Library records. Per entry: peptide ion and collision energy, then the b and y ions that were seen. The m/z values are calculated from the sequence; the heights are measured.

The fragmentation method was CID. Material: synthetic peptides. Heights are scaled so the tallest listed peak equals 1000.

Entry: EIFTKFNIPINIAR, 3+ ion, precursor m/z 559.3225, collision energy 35
175.12 <20> y1
243.13 <230> b2
246.16 <10> y2
342.21 <40> y6²⁺
359.24 <20> y3
440.73 <10> b7²⁺
473.28 <90> y4
491.25 <30> b4
497.27 <90> b8²⁺
529.31 <20> y9²⁺
545.80 <20> b9²⁺
586.37 <30> y5
602.34 <20> b10²⁺
643.88 <20> y11²⁺
659.36 <10> b11²⁺
683.42 <60> y6
717.42 <1000> y12²⁺
751.42 <40> b13²⁺
773.96 <20> y13²⁺
880.46 <10> b7
993.54 <80> b8

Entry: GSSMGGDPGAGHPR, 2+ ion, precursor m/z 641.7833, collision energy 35
272.17 <80> y2
346.19 <20> y7²⁺
409.23 <20> y3
420.15 <10> b5
460.72 <30> y10²⁺
466.25 <50> y4
526.24 <60> y11²⁺
537.29 <10> y5
569.76 <70> y12²⁺
592.20 <270> b7
594.31 <20> y6
691.36 <1000> y7
806.39 <30> y8
817.31 <30> b10
863.41 <50> y9
874.34 <20> b11
920.43 <110> y10
1011.39 <110> b12
1051.47 <10> y11

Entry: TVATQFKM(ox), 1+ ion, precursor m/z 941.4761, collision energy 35
294.15 <136> y2
373.21 <76> b4
441.22 <697> y3
501.27 <288> b5
569.28 <242> y4
648.34 <849> b6
670.32 <651> y5
741.36 <864> y6
776.43 <1000> b7
840.43 <45> y7

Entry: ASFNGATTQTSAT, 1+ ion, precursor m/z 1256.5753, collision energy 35
507.24 <61> y5
548.25 <20> b6
608.29 <122> y6
649.29 <82> b7
709.34 <143> y7
750.34 <122> b8
780.37 <41> y8
837.39 <143> y9
878.40 <428> b9
951.44 <143> y10
979.45 <531> b10
1066.48 <428> b11
1098.51 <204> y11
1137.52 <1000> b12
1185.54 <82> y12